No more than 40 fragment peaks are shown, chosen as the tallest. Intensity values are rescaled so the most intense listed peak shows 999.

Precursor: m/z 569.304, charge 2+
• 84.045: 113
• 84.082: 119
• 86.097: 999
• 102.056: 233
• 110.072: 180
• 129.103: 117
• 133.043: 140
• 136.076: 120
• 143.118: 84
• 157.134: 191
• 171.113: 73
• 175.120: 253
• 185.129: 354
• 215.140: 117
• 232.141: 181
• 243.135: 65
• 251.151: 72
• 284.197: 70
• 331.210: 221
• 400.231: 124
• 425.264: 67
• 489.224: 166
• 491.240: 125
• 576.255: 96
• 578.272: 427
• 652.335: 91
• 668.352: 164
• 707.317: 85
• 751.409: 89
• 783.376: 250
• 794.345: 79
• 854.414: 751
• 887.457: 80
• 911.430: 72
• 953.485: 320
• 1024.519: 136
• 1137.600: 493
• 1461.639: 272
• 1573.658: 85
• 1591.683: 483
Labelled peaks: {"immonium E-H2O": 84.05, "immonium L/I": 86.10, "immonium E": 102.06, "immonium H": 110.07, "internal AV-CO": 143.12, "a2": 157.13, "internal AV": 171.11, "y1": 175.12, "b2": 185.13, "internal HL": 251.15, "b3": 284.20, "y3": 425.26, "y5": 668.35, "y6": 783.38, "y7": 854.41, "y8": 953.49, "y9": 1024.52, "parent": 1137.60}
Candidate: LAVADNEHLR
Estimated confidence: 99%
PTMs: none
Calculated mass: 1136.5938 Da
Explained intensity: 59%
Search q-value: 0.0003
Residues whose order the peaks leave open: N6-E7, H8-L9

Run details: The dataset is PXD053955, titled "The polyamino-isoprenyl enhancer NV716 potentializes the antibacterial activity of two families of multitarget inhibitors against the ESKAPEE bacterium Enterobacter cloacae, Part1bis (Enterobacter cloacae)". The specimen is from Enterobacter cloacae. The digesting enzyme was trypsin. Acquisition instrument: Q Exactive Plus. Fragment peaks have been charge-reduced to 1+ wherever their charge could be determined.